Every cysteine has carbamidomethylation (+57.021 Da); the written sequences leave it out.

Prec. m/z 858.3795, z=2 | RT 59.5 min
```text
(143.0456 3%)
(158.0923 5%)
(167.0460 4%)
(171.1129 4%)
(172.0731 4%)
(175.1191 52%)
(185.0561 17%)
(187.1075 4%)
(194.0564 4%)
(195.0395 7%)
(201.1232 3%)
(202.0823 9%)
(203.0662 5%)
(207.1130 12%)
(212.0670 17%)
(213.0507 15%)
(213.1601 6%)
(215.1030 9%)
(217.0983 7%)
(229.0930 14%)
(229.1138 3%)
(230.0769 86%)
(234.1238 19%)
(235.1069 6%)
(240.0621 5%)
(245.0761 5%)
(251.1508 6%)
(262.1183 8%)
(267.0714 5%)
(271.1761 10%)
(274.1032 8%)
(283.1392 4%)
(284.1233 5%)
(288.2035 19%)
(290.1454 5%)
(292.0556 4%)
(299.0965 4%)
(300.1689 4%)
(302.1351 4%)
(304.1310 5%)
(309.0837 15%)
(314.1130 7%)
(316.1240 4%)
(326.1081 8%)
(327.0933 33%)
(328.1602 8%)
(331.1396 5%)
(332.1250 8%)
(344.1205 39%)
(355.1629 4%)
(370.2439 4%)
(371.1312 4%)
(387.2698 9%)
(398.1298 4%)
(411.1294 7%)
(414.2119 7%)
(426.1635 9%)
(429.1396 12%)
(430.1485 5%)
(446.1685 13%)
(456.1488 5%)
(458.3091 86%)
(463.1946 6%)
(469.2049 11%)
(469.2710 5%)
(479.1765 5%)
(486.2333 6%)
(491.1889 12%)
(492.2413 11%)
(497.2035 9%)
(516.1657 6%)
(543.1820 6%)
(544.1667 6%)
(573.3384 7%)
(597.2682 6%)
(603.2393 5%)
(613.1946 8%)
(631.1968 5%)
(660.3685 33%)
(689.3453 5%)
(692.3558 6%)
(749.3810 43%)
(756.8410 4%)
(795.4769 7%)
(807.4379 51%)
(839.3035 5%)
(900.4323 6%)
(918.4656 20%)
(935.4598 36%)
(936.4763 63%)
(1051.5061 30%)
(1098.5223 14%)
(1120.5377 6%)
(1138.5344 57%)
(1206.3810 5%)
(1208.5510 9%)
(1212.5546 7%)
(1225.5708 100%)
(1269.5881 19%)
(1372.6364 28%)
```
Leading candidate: DNNFSSDEFSDAVLR [99%]
Molecular formula: C72H106N20O29
Calculated monoisotopic mass: 1714.7435 Da
Precursor error: +0.6 ppm
From protein: Virulence protein SSD1 (MMYC01_205746, A0A175W0S7)
Location: 717-731
Species: Madurella mycetomatis
Neutral mass: 1714.744 Da
Order not shown by the fragments: D1-N2
Peak labels: y_1-NH3 (158.0923); int AV (171.1129); y_1 (175.1191); int SD-H2O (185.0561); a_2 (202.0823); int SD (203.0662); int FS-CO (207.1130); b_2-H2O (212.0670); b_2-NH3 (213.0507); int VL (213.1601); int FS-H2O (217.0983); int NN (229.0930); b_2 (230.0769); int NF-CO (234.1238); int FS (235.1069); int DE (245.0761); int NF (262.1183); y_2-NH3 (271.1761); int SDA (274.1032); y_2 (288.2035); a_3 (316.1240); b_3-H2O (326.1081); b_3-NH3 (327.0933); b_3 (344.1205); y_3-NH3 (370.2439); y_3 (387.2698); y_4 (458.3091); a_4 (463.1946); int SDEF (479.1765); b_4 (491.1889); y_5 (573.3384); y_6 (660.3685); y_7 (807.4379); y_8-H2O (918.4656); y_8 (936.4763); y_9 (1051.5061); y_10-H2O (1120.5377); y_10 (1138.5344); y_11-NH3 (1208.5510); y_11 (1225.5708); y_12 (1372.6364)

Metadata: Biological source: Madurella mycetomatis. Sample conditions: strain: MM55; material: mycelia; treatment: iron limitation; time: 7 days; medium: iron-deplete yeast nitrogen base with glucose and glutamine, pH 6.5; extract: SDS lysate, FASP tryptic digest. Protein digestion was performed with trypsin. Measured on Q Exactive (HCD).